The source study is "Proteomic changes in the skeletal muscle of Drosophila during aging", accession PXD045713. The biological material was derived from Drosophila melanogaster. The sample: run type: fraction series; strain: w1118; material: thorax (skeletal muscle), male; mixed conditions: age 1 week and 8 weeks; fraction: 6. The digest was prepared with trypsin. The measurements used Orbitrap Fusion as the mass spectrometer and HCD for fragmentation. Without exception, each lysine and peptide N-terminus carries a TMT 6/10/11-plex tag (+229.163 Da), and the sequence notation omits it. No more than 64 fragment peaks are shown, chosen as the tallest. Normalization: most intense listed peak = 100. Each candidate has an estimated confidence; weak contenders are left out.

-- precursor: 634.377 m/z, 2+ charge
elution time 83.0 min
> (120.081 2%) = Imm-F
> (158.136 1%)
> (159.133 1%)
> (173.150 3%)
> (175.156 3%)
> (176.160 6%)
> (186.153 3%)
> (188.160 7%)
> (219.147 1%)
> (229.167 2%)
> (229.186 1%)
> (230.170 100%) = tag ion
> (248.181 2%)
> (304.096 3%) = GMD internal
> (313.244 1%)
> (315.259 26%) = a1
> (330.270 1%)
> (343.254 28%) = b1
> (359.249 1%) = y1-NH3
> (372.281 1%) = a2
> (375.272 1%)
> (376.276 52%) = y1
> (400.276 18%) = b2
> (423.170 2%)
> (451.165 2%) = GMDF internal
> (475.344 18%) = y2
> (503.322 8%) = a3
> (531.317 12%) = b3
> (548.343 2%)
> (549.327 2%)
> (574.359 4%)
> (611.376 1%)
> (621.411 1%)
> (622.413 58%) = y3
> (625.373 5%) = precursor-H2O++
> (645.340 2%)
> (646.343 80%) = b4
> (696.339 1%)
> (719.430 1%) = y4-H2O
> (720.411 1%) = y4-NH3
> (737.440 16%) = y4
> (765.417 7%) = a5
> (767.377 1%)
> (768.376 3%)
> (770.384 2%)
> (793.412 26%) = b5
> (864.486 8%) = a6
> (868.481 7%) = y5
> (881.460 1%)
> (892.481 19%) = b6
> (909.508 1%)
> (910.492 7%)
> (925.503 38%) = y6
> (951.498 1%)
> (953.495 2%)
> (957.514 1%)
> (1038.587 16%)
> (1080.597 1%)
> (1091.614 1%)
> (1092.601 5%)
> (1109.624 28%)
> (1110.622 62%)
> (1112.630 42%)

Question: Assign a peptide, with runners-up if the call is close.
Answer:
1. LGMDFVK (99%)

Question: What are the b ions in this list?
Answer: b1, b2, b3, b4, b5 and b6.